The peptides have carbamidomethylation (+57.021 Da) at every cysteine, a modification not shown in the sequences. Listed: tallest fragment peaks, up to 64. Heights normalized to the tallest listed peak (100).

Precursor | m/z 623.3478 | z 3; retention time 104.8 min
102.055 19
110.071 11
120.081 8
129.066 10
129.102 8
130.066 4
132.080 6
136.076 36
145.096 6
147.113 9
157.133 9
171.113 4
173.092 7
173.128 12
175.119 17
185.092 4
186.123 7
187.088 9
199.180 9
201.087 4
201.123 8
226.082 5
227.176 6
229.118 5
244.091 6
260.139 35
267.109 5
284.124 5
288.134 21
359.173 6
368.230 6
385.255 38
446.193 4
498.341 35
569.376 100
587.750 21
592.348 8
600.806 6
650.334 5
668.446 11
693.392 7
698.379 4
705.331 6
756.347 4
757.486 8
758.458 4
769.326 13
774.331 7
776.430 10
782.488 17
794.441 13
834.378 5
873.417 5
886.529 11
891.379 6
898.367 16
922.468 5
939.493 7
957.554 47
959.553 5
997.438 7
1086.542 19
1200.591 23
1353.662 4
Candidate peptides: {"LLDHLTTYENVALPLR": "99%"}
PTMs: none
Backbone bonds with an ion: 10 of 15
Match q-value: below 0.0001
Order taken from the database: D3-L5, Y8-E9, P14-L15
What each peak is: {"y5": 569.376, "y3": 385.255, "imm(Y)": 136.076, "y4": 498.341, "b10": 1200.591, "imm(E)": 102.055, "b9": 1086.542, "y1": 175.119, "y7": 782.488, "b7": 794.441, "imm(H)": 110.071, "y6": 668.446, "b7-H2O": 776.430, "a2": 199.180, "b5": 592.348, "int. LD-CO": 201.123, "b6": 693.392, "b8-H2O": 939.493, "y3-NH3": 368.230, "int. EN": 244.091, "b2": 227.176, "b11^2+": 650.334, "int. LD": 229.118, "int. EN-H2O": 226.082, "int. VA": 171.113, "b12-NH3": 1353.662}

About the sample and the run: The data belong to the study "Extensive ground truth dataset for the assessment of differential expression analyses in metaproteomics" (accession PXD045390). The peptides result from digestion with trypsin. Data were collected with HCD fragmentation on Orbitrap Exploris 480.